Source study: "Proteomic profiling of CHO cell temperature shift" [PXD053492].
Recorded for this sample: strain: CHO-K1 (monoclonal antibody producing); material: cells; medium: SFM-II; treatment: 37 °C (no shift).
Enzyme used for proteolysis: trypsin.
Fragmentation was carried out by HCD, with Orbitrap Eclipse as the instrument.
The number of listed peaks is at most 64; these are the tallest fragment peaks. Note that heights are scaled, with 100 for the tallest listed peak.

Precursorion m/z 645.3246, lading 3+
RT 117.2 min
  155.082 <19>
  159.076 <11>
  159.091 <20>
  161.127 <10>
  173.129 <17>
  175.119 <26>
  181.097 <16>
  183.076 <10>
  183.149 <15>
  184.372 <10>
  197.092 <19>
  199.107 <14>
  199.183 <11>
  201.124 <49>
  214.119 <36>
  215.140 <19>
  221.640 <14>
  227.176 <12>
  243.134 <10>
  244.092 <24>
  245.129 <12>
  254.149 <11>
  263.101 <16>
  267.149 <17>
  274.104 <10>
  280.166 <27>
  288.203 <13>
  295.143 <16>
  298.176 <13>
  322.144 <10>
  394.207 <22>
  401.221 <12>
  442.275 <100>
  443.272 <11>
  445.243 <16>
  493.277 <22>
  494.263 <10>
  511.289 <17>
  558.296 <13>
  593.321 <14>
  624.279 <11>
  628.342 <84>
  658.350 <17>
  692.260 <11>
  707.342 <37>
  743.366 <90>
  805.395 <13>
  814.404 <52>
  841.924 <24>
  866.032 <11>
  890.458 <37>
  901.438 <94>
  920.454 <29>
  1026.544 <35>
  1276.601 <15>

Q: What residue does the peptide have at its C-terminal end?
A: Arginine [R].

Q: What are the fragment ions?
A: {"y4": 442.275, "y9": 901.438, "y7": 743.366, "y6": 628.342, "y8": 814.404, "internal TV": 201.124, "internal PTVFFD": 707.342, "b2": 214.119, "b8": 920.454, "internal PTV-H2O": 280.166, "y1": 175.119, "internal ADG": 244.092, "b4-H2O": 394.207, "b5-H2O": 493.277, "b2-NH3": 197.092, "b6": 658.350, "b5": 511.289, "internal TV-CO": 173.129, "internal FF-CO": 267.149, "internal FF": 295.143, "internal PTVF": 445.243, "internal FD": 263.101, "internal PT-H2O": 181.097, "y12": 1276.601, "y4++": 221.640, "internal PT": 199.107, "internal PTV": 298.176, "internal SA": 159.076, "internal SAD": 274.104, "b5-NH3": 494.263}

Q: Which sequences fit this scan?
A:
1) VNPTVFFDISADGEPLGR (confidence 0.99)

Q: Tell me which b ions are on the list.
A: b2, b5, b6 and b8.

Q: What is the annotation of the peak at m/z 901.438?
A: The peak at m/z 901.438 is assigned to y9, which represents the last 9 residues (SADGEPLGR), charge 1+.

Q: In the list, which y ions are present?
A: y1, y4, y6, y7, y8, y9 and y12.

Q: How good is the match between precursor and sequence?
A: The calculated m/z is 645.3267, so the error is -3.2 ppm.